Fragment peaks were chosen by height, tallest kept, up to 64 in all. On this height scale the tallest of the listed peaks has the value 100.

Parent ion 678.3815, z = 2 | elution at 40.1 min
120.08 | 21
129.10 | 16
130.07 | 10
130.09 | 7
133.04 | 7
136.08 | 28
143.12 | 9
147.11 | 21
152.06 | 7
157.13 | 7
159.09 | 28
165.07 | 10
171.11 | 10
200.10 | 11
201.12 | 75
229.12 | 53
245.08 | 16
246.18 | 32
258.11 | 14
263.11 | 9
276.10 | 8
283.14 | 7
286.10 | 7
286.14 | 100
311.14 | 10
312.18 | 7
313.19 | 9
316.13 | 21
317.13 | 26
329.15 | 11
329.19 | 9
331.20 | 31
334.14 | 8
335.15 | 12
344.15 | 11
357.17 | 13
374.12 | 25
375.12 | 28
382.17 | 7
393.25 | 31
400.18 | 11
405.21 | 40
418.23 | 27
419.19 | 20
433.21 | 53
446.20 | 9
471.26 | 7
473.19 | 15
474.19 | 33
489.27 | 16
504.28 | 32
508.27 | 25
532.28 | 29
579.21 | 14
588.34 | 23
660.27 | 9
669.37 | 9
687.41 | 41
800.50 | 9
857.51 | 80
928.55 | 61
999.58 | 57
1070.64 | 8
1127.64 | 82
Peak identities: 147.11 = y1 +K | 331.20 = y3 +PS | 418.23 = y4 +S | 489.27 = y5 +A | 588.34 = y6 +V | 687.41 = y7 +V | 800.50 = y8 +I | 857.51 = y9 +G | 928.55 = y10 +A | 999.58 = y11 +A | 1127.64 = y13 +GA | 229.12 = b2 +VE | 286.14 = b3 +G | 357.17 = b4 +A | 129.10 = y1-H2O | 130.09 = y1-NH3 | 313.19 = y3-H2O | 471.26 = y5-H2O | 201.12 = a2 | 329.19 = a4 | 143.12 = internal GI-CO | 171.11 = internal GI | 200.10 = internal GAA | 258.11 = internal EGA | 329.15 = internal EGAA
Best hit: VEGAAAGIVVASPSK
ID confidence: confident, 99%
PTMs: none; Calculated monoisotopic mass: 1354.7456 Da; Precursor mass error: +2.1 ppm; Bond coverage: 12 of 14; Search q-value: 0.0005; Source protein: glucan 1,4-alpha-glucosidase (AO090003000321, Q2ULP9); Taxon: Aspergillus oryzae; Measured neutral mass: 1354.748 Da; Specificity: one end was not made by the enzyme; Residues the ladder does not order: V1-E2, P13-S14

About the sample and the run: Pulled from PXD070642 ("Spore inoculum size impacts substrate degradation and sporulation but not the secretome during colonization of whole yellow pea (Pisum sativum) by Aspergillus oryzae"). Organisms in this study: Lathyrus oleraceus and Aspergillus oryzae RIB40. Sample details: material: aqueous extract of colonized pea; time: 7 days; medium: whole yellow pea (solid-state fermentation). The proteins had been digested by trypsin. MS used: Orbitrap Exploris 480.